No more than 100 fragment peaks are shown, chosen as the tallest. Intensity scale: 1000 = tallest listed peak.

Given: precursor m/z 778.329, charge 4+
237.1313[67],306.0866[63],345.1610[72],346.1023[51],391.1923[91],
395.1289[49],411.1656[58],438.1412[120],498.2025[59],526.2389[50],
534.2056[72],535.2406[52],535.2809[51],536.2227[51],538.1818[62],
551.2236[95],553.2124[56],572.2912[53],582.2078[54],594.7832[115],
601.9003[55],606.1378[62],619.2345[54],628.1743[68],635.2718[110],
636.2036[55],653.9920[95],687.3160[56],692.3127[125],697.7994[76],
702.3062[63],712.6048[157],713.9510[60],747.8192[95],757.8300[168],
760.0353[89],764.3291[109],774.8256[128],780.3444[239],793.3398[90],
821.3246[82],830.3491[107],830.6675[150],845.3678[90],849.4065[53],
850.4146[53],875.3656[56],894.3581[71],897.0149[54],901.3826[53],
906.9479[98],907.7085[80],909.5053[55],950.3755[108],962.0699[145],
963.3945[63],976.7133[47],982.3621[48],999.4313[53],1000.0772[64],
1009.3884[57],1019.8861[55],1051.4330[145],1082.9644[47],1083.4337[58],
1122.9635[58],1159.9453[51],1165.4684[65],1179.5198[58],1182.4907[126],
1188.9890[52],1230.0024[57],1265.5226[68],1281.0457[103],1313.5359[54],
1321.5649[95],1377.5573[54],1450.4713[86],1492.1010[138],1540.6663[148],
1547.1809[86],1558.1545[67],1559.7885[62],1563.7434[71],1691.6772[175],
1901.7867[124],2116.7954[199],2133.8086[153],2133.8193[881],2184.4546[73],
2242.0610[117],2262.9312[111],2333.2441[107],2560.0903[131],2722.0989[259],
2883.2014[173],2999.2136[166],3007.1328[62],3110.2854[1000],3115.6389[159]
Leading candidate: INYC(+57.02)ALNKPGC(+57.02)EHEC(+57.02)VNTEEGHYC(+57.02)R (confidence 0.90)
Modified residues: carbamidomethylation on C4, carbamidomethylation on C11, carbamidomethylation on C15 and carbamidomethylation on C24
Cleavages seen: 11 of 24
Source protein: Matrilin-2 (Matn2, O08746)
Protein positions: 403-427
Protein's organism: Mus musculus
Fragment annotation: {"y4": 635.2718, "y6": 821.3246, "y6^2": 411.1656, "y7": 950.3755, "y8": 1051.4330, "y9": 1165.4684, "y17": 2133.8193, "y20^3": 830.3491, "y21": 2560.0903, "y23": 2883.2014, "b3": 391.1923, "b4": 551.2236, "b7": 849.4065, "y17-17": 2116.7954, "y18-17^2": 1122.9635, "b4-17": 534.2056, "b12-17^2": 702.3062, "b13-17": 1540.6663, "b21-17^2": 1230.0024, "p": 3110.2854, "int. C(+57.02)AL": 345.1610, "int. NYC(+57.02)": 438.1412, "b7 iso1": 850.4146}

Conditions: Source species: Mus musculus. The study asks how loss of the transmembrane protein TMEM232 causes immotile, malformed sperm and male infertility in mice. Sperm from caudal epididymides of three Tmem232 knockout and three wild-type adult mice were compared by TMT-labelled quantitative proteomics. Conditions of this sample: material: sperm from caudal epididymis; time: 8 weeks old; multiplexed genotypes: Tmem232 knockout and wild type. Cleavage enzyme: trypsin. Note that the instrument was timsTOF Pro. The peak lists were processed by MaxQuant, which moves fragments of known charge to their 1+ m/z.